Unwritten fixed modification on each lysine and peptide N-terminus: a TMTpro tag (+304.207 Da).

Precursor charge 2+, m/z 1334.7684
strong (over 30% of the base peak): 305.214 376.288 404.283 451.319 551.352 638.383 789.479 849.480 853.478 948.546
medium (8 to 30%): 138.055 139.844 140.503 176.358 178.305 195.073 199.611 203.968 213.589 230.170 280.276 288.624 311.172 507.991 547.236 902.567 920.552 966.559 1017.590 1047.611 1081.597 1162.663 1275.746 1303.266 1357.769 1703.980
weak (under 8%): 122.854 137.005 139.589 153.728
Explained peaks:
451.319 → y1
853.478 → y5
966.559 → y6
1081.597 → y7
404.283 → b1
551.352 → b2
638.383 → b3
849.480 → b5
948.546 → b6
1047.611 → b7
789.479 → y5-64
902.567 → y6-64
1017.590 → y7-64
1357.769 → b10-18
376.288 → a1
920.552 → a6
311.172 → int PNV
305.214 → whole tag
First choice: VFSPNVVNLTLVDLPGM[+15.9949]TK
Posterior probability: 99%
Also possible: none
Elemental formula: C109[13C]14H204N24[15N]4O34S
Error: +2.1 ppm
Matched intensity: 72%
Bond coverage: 10 of 18
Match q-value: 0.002
Source protein: Dynamin-1-like protein (Dnm1l, Q8K1M6)
Location: 134-152
Neutral mass: 2667.522 Da
Order not fixed by the main ion series: P4-N5, N8-V12, P15-T18

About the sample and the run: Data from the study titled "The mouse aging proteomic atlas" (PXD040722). The sample analysed here came from Mus musculus. The sample: strain: C57BL/6J; genotype: wild type; mixed in run: ages 6, 15, 24 and 30 months. Proteolysis was carried out with trypsin. Recorded on Orbitrap Fusion Lumos.